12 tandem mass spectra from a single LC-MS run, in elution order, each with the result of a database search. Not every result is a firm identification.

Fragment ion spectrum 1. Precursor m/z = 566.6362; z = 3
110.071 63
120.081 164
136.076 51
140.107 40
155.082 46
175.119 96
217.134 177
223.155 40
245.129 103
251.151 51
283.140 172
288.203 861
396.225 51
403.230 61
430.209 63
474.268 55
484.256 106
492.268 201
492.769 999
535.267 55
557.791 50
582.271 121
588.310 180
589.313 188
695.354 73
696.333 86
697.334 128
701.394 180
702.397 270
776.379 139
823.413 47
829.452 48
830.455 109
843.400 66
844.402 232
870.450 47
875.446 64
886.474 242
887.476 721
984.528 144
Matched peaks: 701.394 [y6]; 829.452 [y7]; 886.474 [y8]
Match: QQK(prop)RQSGQTDPLQK 20%; else QQKRQSGQTDPLQK(prop) 15%
These differ only in where the modification sits.

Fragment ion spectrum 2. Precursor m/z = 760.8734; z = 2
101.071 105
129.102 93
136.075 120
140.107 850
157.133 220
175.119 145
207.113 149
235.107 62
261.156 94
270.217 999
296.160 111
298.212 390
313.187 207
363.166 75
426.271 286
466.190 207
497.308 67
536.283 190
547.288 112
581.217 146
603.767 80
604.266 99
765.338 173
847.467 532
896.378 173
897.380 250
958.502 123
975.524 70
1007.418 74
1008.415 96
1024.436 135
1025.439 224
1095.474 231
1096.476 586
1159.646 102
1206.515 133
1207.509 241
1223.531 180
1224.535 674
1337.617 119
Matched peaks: 175.119 [y1]; 466.190 [y3]; 581.217 [y4]; 765.338 [y5]; 896.378 [y6]; 1024.436 [y7]; 1095.474 [y8]; 1223.531 [y9]; 298.212 [b2]; 426.271 [b3]; 497.308 [b4]; 313.187 [b5^2+]; 1007.418 [y7-NH3]; 1206.515 [y9-NH3]; 157.133 [a1]; 270.217 [a2]; 101.071 [Q immonium]
Match: K(prop)LQAQMK(prop)DC(cam)MR 90%
Chemical formula: C62H109N19O19S3
Precursor error: +0.9 ppm
Bonds covered: 8 of 10
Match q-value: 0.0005
From protein: Myosin-9 (MYH9, P35579)
Residues: 1642-1652

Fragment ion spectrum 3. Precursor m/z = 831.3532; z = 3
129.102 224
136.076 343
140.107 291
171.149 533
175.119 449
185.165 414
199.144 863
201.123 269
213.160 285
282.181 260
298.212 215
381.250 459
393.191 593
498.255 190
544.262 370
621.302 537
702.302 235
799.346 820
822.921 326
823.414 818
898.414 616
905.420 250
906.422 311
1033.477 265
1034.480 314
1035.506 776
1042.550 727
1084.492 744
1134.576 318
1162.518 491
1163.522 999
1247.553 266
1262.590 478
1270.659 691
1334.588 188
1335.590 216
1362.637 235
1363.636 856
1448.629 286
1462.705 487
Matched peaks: nothing assigned
Match: no confident match

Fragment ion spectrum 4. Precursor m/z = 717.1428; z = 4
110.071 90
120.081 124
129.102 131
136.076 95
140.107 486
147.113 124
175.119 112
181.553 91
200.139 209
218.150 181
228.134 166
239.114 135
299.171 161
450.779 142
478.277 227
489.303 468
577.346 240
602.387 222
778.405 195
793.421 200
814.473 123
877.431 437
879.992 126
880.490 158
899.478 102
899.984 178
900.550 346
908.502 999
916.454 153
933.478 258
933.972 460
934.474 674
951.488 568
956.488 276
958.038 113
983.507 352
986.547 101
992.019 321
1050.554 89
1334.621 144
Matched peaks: 147.113 [y1]; 218.150 [y2]; 489.303 [y5]; 602.387 [y6]; 900.550 [y8]; 450.779 [y8^2+]; 814.473 [y14^2+]; 879.992 [y15^2+]; 908.502 [y16^2+]; 958.038 [y17^2+]; 986.547 [y18^2+]; 228.134 [b2]; 478.277 [b4]; 577.346 [b5]; 793.421 [b7]; 951.488 [b9]; 1050.554 [b10]; 877.431 [b16^2+]; 933.972 [b17^2+]; 983.507 [b18^2+]; 129.102 [y1-H2O]; 899.984 [y16-NH3^2+]; 933.478 [b9-H2O]; 200.139 [a2]; 299.171 [int K(prop)N]; 110.071 [H immonium]; 880.490 [y15^2+ isotope]; 934.474 [b17^2+ isotope]
Match: NLLHVTDTGVGMTREELVK(prop)NLGTIAK 90%
Chemical formula: C124H213N35O40S
Precursor error: -0.3 ppm
Bonds covered: 16 of 25
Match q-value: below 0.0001
From protein: Endoplasmin (HSP90B1, P14625)
Residues: 143-168

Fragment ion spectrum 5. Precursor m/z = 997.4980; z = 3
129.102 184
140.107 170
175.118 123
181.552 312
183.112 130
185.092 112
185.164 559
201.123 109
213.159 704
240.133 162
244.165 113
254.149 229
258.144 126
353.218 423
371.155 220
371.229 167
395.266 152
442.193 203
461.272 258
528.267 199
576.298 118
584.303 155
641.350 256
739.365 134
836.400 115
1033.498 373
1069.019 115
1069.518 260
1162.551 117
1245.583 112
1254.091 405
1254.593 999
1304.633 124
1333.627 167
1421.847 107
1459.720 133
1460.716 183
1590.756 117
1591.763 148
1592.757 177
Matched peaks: 461.272 [y4]; 576.298 [y5]; 739.365 [y6]; 1304.633 [y10]; 1460.716 [y12]; 1591.763 [y13]; 1033.498 [y17^2+]; 1069.019 [y18^2+]; 1254.091 [y22^2+]; 213.159 [b2]; 129.102 [y1-H2O]; 1245.583 [y22-NH3^2+]; 395.266 [b4-H2O]; 185.164 [a2]; 371.155 [int PSAD]; 442.193 [int PSADA]; 1069.518 [y18^2+ isotope]; 1254.593 [y22^2+ isotope]; 1592.757 [y13 isotope]
Match: VIISAPSADAPMFVMGVNHEK(cam)YDNSLK 30%; else VIISAPSADAPMFVMGVNH(cam)EKYDNSLK 10%
These differ only in where the modification sits.

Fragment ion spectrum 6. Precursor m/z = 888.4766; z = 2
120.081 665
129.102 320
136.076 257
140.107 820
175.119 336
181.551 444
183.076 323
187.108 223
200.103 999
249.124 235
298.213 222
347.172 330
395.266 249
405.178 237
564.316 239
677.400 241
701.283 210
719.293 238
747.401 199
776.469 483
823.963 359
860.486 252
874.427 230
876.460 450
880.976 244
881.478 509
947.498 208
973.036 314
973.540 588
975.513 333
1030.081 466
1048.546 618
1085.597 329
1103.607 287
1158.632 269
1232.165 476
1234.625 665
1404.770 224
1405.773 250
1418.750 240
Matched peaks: 175.119 [y1]; 876.460 [y8]; 947.498 [y9]; 1048.546 [y10]; 1234.625 [y11]; 1418.750 [y12]; 395.266 [int PIK(prop)]; 120.081 [F immonium]; 136.076 [Y immonium]
Match: FPIK(prop)WTAPEAALYGR 40%

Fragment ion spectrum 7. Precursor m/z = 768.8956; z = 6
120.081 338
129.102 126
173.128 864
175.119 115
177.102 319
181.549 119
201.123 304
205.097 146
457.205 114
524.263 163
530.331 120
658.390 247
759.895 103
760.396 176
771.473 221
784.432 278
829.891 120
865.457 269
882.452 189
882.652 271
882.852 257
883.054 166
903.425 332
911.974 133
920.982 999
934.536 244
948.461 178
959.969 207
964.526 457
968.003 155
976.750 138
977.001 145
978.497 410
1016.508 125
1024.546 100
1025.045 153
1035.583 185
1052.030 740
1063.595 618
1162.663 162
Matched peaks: 175.119 [y1]; 829.891 [y13^2+]; 903.425 [y14^2+]; 959.969 [y15^2+]; 1016.508 [y16^2+]; 1052.030 [y17^2+]; 201.123 [b2]; 784.432 [b7-H2O]; 173.128 [a2]; 120.081 [F immonium]
Match: SIVNYKPK(prop)IDQLEGDHQLIQEALIFDNKHTNYTMEHIR isolated at M+1 15%; else SIVNYK(prop)PKIDQLEGDHQLIQEALIFDNKHTNYTMEHIR isolated at M+1 15%; else SIVDYKPNLDLLEQQHQLIQEALIFDNKHTNYTMEHIR isolated at M+1 5%

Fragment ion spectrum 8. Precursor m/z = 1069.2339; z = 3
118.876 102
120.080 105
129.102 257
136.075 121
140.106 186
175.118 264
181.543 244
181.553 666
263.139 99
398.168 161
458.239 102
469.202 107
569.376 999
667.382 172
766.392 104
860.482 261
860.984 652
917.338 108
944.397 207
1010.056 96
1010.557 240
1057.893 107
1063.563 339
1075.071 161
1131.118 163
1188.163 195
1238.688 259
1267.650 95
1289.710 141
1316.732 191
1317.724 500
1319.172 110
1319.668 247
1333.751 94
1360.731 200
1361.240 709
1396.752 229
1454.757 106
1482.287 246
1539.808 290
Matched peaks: 175.118 [y1]; 569.376 [y4]; 1333.751 [y11]; 667.382 [y11^2+]; 860.482 [y14^2+]; 1010.056 [y17^2+]; 1131.118 [y19^2+]; 1360.731 [y24^2+]; 1319.172 [b25^2+]; 1316.732 [y11-NH3]; 398.168 [b4-NH3]; 469.202 [b5-NH3]; 1063.563 [p-NH3^3+]; 1319.668 [b25^2+ isotope]
Match: KDGNASGTTLLEALDC(cam)ILPPTRPTDK(prop)PLR 40%

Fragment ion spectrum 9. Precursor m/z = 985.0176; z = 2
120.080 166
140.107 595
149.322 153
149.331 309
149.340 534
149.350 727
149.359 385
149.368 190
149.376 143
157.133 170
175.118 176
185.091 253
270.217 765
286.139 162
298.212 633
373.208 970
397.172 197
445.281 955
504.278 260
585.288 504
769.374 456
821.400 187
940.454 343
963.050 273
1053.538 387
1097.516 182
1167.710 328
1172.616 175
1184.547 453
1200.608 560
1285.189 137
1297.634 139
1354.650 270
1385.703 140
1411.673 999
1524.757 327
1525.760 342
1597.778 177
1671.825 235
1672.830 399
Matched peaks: 175.118 [y1]; 504.278 [y4]; 821.400 [y7]; 1097.516 [y9]; 1184.547 [y10]; 1297.634 [y11]; 1354.650 [y12]; 1411.673 [y13]; 1524.757 [y14]; 1671.825 [y15]; 298.212 [b2]; 445.281 [b3]; 157.133 [a1]; 270.217 [a2]; 120.080 [F immonium]; 1525.760 [y14 isotope]; 1672.830 [y15 isotope]
Match: K(prop)LFIGGLSFETTDESLR 85%
Chemical formula: C89H141N21O29
Precursor error: +0.1 ppm
Bonds covered: 10 of 16
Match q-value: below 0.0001

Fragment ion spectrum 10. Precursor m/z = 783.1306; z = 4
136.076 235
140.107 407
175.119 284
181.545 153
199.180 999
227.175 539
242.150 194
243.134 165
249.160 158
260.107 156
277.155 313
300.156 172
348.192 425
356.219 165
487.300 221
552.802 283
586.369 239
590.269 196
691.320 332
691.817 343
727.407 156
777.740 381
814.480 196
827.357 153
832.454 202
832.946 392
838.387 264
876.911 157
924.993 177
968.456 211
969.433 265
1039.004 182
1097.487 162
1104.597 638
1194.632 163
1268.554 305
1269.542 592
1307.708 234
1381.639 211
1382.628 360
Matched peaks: 175.119 [y1]; 590.269 [y4]; 691.320 [y5]; 838.387 [y6]; 969.433 [y7]; 1097.487 [y8]; 1269.542 [y10]; 1382.628 [y11]; 691.817 [y11^2+]; 876.911 [y15^2+]; 1039.004 [y18^2+]; 968.456 [y25^3+]; 227.175 [b2]; 356.219 [b3]; 199.180 [a2]; 243.134 [int LE]; 260.107 [int QM]; 300.156 [int DAI]; 136.076 [Y immonium]
Match: LLEMNLMHAPQVADAILGN(deam)QMFTHYDR 85%
Chemical formula: C137H213N37O41S3
Precursor error: +1.6 ppm
Bonds covered: 12 of 26
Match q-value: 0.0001
From protein: Clathrin heavy chain 1 (CLTC, Q00610)
Residues: 584-610

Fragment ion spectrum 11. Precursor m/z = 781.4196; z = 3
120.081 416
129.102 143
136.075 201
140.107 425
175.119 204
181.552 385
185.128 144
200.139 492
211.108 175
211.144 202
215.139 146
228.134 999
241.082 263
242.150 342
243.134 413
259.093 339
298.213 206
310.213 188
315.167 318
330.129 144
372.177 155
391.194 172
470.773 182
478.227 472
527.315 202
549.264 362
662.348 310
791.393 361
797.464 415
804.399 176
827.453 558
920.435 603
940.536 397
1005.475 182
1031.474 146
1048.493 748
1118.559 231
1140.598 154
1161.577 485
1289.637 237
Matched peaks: 175.119 [y1]; 391.194 [y3]; 478.227 [y4]; 549.264 [y5]; 662.348 [y6]; 791.393 [y7]; 920.435 [y8]; 1048.493 [y9]; 1161.577 [y10]; 1289.637 [y11]; 298.213 [b2]; 827.453 [b7]; 940.536 [b8]; 470.773 [b8^2+]; 527.315 [b9^2+]; 1031.474 [y9-NH3]; 185.128 [int LA]; 215.139 [int LE-CO]; 241.082 [int EE-H2O]; 242.150 [int LQ]; 243.134 [int LE]; 259.093 [int EE]; 330.129 [int EAE]; 372.177 [int EEL]
Match: LK(prop)SLEAEILQLQEELASSER 90%
Chemical formula: C101H172N26O37
Precursor error: -0.3 ppm
Bonds covered: 13 of 19
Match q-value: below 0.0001
From protein: Myosin-10 (MYH10, P35580)
Residues: 1682-1701

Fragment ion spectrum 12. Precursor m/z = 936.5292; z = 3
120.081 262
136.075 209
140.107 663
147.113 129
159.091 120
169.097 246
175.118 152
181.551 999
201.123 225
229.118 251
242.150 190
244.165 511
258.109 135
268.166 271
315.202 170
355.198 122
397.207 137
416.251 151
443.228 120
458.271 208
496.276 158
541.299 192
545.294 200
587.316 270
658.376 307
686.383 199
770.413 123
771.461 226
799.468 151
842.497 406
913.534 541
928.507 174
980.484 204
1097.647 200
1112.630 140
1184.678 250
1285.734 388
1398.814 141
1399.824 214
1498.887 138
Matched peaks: 147.113 [y1]; 244.165 [y2]; 315.202 [y3]; 416.251 [y4]; 545.294 [y5]; 658.376 [y6]; 771.461 [y7]; 842.497 [y8]; 913.534 [y9]; 1097.647 [y10]; 1184.678 [y11]; 1285.734 [y12]; 1398.814 [y13]; 229.118 [b2]; 397.207 [b4]; 496.276 [b5]; 201.123 [a2]; 169.097 [int PA]; 242.150 [int IQ]; 268.166 [int PAV]; 355.198 [int PAVS]; 541.299 [int PAVSSV]; 1399.824 [y13 isotope]
Match: VEPAVSSVVNSIQVLTSK(prop)AAILETAPK 90%
Chemical formula: C125H215N31O41
Precursor error: -1.2 ppm
Bonds covered: 16 of 26
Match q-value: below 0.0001
From protein: Ribosome-binding protein 1 (RRBP1, Q9P2E9)
Residues: 149-175

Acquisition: The study's record names Escherichia coli and Homo sapiens. The study tests whether pre-fixing cells with 4% formaldehyde, optionally followed by Triton X-100 permeabilization, preserves cell structure and improves in situ protein labeling and crosslinking for crosslinking mass spectrometry. These runs are monovalent NHS-ester labeling experiments in A549 lung carcinoma cells, comparing live cells with formaldehyde-fixed and fixed plus permeabilized cells, to measure the percent of the proteome labeled. Experimental condition: strain: A549; material: cells; treatment: 4% formaldehyde fixation; dose: 1 mM labeling reagent; time: 30 min labeling; medium: Ham's F-12K with 10% FBS. Digestion enzyme: trypsin. The instrument in this experiment was Orbitrap Eclipse; ions were fragmented by HCD.